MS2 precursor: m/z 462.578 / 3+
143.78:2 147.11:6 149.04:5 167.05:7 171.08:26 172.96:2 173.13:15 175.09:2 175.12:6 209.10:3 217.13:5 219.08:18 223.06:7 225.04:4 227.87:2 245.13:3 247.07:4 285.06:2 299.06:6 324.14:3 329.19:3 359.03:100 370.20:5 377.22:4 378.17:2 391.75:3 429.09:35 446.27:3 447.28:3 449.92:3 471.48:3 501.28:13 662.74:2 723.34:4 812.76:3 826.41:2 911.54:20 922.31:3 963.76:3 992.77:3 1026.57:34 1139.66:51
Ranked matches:
#1 DMIDEALLRPGR (99%)
Modified residues: none
Elemental formula: C58H100N18O19S
Matched intensity: 33%
Bond coverage: 6 of 11
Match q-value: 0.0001
Protein match: Vesicle-fusing ATPase (nsf-1, Q94392)
Location: 454-465
Taxon: Caenorhabditis elegans
Neutral mass: 1384.712 Da
Peak annotations:
143.78 2 unassigned
147.11 6 unassigned
149.04 5 unassigned
167.05 7 unassigned
171.08 26 unassigned
172.96 2 unassigned
173.13 15 unassigned
175.09 2 unassigned
175.12 6 y1
209.10 3 unassigned
217.13 5 unassigned
219.08 18 a2
223.06 7 unassigned
225.04 4 unassigned
227.87 2 unassigned
245.13 3 unassigned
247.07 4 b2
285.06 2 unassigned
299.06 6 unassigned
324.14 3 unassigned
329.19 3 y3
359.03 100 unassigned
370.20 5 unassigned
377.22 4 unassigned
378.17 2 unassigned
391.75 3 y7^2+
429.09 35 unassigned
446.27 3 unassigned
447.28 3 y8-18^2+
449.92 3 unassigned
471.48 3 unassigned
501.28 13 unassigned
662.74 2 unassigned
723.34 4 unassigned
812.76 3 unassigned
826.41 2 unassigned
911.54 20 y8
922.31 3 unassigned
963.76 3 unassigned
992.77 3 unassigned
1026.57 34 y9
1139.66 51 y10

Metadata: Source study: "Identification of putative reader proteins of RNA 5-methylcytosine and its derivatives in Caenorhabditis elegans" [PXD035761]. Sampled organism(s): Caenorhabditis elegans. Experimental condition: material: whole worm lysate, RNA bait pulldown; time: gravid adult; medium: NGM plates with E. coli HB101. The protease used was trypsin. Mass spectrometer: Q Exactive. Multiply charged fragments may be listed at their singly charged m/z, since the data were charge-deconvoluted.